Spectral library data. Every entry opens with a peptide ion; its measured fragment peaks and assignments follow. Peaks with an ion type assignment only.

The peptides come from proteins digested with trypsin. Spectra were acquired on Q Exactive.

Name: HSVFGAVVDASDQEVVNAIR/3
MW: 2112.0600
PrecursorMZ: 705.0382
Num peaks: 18
86.101 35 immonium L/I
120.082 27 immonium F
288.210 27 y2
331.134 22 int(SDQ)
349.694 21 b7 2+
456.270 29 y4-NH3
471.242 22 b4
473.294 39 y4
483.251 19 b10-H2O 2+
572.357 100 y5
599.309 70 b6
670.371 29 a7
671.428 43 y6
698.371 89 b7
797.430 23 b8
800.475 44 y7
912.475 42 b9
1130.599 23 y10
Assignment confidence: 99%

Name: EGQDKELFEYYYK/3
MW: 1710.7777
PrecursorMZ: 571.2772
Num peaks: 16
120.085 71 immonium F
129.107 19 y1-H2O
130.091 19 y1-NH3
136.080 100 immonium Y
147.118 33 y1
159.083 24 a2
169.066 13 b2-H2O
310.181 62 y2
344.150 28 b6 2+
390.210 14 int(ELF)
473.245 21 y3
636.313 42 y4
669.294 50 b6-H2O
748.340 16 y5-NH3
765.353 46 y5
912.422 22 y6
Assignment confidence: 99%

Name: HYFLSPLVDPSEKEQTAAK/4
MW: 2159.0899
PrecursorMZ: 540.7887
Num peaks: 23
110.076 43 immonium H
129.106 38 y1-H2O
147.118 39 y1
187.114 23 y4-NH3 2+
218.157 25 y2
273.141 51 a2
289.192 29 y3
298.185 43 int(LSP)
301.135 99 b2
314.144 22 int(PSE)
364.189 27 b6-H2O 2+
425.244 38 int(PLVD)
430.192 62 b3-H2O
442.238 29 int(PSEK)
448.208 100 b3
533.297 23 a4
544.790 44 y10 2+
561.284 43 b4
630.311 97 b5-H2O
647.348 39 y6
648.321 66 b5
775.439 27 y7
991.515 28 y9
Assignment confidence: 99%

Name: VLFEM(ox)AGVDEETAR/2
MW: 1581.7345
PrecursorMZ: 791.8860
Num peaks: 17
86.100 13 immonium L/I
120.085 30 immonium F
175.126 7 y1
185.167 35 a2
213.169 26 b2
229.131 15 y2-NH3
272.129 100 int(GVD)
344.149 10 int(VDE)
424.154 12 int(FEM(ox))
476.249 8 y4
587.287 8 y5-H2O
605.302 33 y5
702.311 10 y6-H2O
720.329 33 y6
819.396 6 y7
876.414 50 y8
947.453 39 y9
Assignment confidence: 99%